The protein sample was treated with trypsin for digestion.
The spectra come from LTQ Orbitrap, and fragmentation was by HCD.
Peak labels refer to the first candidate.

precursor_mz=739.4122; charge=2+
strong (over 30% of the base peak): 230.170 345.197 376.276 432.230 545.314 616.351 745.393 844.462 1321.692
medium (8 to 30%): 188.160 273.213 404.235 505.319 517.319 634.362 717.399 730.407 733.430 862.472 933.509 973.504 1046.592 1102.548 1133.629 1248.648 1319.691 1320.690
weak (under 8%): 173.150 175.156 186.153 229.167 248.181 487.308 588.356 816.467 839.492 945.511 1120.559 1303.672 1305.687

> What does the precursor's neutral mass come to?
Computed: 1476.810 Da. Method: (m/z − 1.00728) × 2.

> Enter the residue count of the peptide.
9 residues.

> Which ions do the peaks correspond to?
y1+ +K(tmt) at 376.28, y2+ +E at 505.32, y3+ +E at 634.36, y4+ +V at 733.43, y5+ +E at 862.47, y6+ +A at 933.51, y7+ +L at 1046.59, y8+ +S at 1133.63, b1+ +(tmt)-D at 345.20, b2+ +S at 432.23, b3+ +L at 545.31, b4+ +A at 616.35, b5+ +E at 745.39, b6+ +V at 844.46, b7+ +E at 973.50, b8+ +E at 1102.55, y2-H2O+ at 487.31, a2+ at 404.24, a3+ at 517.32, a4+ at 588.36, a5+ at 717.40, a6+ at 816.47, a7+ at 945.51, parent-H2O++ at 730.41, tag ion at 230.17

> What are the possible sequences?
(tmt)-DSLAEVEEK(tmt) (almost certain)

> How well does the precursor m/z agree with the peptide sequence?
That is an error of +1.4 ppm, since the calculated m/z is 739.4111.